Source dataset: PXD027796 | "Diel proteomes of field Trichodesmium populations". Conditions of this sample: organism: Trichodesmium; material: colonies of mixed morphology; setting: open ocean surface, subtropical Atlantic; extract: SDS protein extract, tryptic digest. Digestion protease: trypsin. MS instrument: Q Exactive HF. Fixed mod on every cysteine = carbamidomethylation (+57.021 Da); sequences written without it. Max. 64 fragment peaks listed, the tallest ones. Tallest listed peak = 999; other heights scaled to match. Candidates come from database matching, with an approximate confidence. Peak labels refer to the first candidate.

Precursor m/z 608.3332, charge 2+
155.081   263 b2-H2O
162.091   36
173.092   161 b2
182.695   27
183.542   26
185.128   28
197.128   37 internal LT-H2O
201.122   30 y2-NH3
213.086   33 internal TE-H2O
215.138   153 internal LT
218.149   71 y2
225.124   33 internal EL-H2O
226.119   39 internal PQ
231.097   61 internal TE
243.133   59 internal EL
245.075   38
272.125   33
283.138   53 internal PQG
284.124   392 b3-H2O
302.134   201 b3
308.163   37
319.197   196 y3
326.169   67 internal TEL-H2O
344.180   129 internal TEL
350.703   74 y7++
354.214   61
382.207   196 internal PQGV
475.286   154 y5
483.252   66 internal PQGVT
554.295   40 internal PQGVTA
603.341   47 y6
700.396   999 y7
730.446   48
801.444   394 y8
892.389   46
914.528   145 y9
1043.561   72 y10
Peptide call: ATELTPQGVTAK
Assignment confidence: 0.99
PTMs: none
Calculated mass: 1214.6507 Da
Error: +1.0 ppm
Matched intensity: 92%
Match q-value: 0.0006
Precursor neutral mass: 1214.652 Da
Order not fixed by the main ion series: A1-T2, G8-V9, A11-K12